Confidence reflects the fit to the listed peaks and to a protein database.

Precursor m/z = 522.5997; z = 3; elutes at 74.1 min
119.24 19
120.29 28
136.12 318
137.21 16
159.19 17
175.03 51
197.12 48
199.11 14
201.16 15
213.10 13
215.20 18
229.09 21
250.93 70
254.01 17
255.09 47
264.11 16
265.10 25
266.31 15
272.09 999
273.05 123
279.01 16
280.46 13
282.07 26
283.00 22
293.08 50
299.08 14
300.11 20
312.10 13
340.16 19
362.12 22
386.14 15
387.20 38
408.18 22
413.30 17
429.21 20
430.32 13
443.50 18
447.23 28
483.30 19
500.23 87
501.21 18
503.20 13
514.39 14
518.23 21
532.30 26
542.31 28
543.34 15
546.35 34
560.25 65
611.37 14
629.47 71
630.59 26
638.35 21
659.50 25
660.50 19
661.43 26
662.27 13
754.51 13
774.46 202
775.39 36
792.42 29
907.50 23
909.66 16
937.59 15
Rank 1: LPTTFVDYEIDPR
Match probability: 98%
Modified residues: none | Molecular formula: C72H108N16O23 | Theoretical neutral mass: 1564.7773 Da | Precursor mass error: -0.0 ppm | Share of listed intensity explained: 64% | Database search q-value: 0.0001 | Measured neutral mass: 1564.777 Da
Peak labels:
272.09  y2
136.12  imm. Y
774.46  b7
500.23  y4
629.47  y5
560.25  b5
175.03  y1
255.09  y2-NH3
387.20  y3
792.42  y6
542.31  b5-H2O
630.59  y5 13C
659.50  b6
907.50  y7
501.21  y4 13C

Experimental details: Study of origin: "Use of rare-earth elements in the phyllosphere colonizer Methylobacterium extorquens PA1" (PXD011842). Taxonomy: Methylorubrum extorquens PA1. The sample: strain: PA1; material: bacterial cells. Digestion of the proteins employed trypsin. Instrument used: Orbitrap Fusion. Fragmentation used: HCD. The fragment scans are low resolution (about ±0.5 m/z).